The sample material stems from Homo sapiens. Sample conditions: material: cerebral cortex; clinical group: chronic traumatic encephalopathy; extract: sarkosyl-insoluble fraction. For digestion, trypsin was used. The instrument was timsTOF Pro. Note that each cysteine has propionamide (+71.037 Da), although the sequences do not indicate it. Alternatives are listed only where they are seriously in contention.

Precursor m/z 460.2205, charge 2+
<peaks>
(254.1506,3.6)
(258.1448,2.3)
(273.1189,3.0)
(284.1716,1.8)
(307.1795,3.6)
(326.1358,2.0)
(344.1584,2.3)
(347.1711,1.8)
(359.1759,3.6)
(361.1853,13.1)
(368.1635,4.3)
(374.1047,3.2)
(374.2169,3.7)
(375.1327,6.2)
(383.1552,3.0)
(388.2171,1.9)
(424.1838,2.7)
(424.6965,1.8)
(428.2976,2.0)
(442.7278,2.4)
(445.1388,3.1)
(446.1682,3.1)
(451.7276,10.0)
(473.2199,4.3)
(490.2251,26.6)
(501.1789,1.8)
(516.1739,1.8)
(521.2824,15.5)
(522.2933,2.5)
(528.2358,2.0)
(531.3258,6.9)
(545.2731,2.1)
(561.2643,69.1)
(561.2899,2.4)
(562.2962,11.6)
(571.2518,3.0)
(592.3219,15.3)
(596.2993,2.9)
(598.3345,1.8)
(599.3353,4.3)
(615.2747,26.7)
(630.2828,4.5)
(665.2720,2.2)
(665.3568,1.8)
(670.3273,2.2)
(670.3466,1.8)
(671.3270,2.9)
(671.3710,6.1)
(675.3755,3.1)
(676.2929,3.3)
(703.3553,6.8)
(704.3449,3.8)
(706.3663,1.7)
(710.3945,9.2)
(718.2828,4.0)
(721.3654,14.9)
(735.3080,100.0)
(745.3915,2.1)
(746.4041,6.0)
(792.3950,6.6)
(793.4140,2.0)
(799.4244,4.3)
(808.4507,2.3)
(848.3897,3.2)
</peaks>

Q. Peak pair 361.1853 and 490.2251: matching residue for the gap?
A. Difference 129.0398, in line with glutamate (E) (residue mass 129.0426).

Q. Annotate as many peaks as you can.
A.
m/z 273.1189: y2-17
m/z 344.1584: y3-17
m/z 359.1759: b3
m/z 361.1853: y3
m/z 368.1635: y6^2+
m/z 375.1327: int CAE
m/z 424.6965: y7^2+
m/z 446.1682: int CAEA
m/z 490.2251: y4
m/z 561.2643: y5
m/z 630.2828: b6
m/z 718.2828: y6-17
m/z 735.3080: y6
m/z 848.3897: y7

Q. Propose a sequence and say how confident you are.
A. ALCAEADR
Reliability: 0.99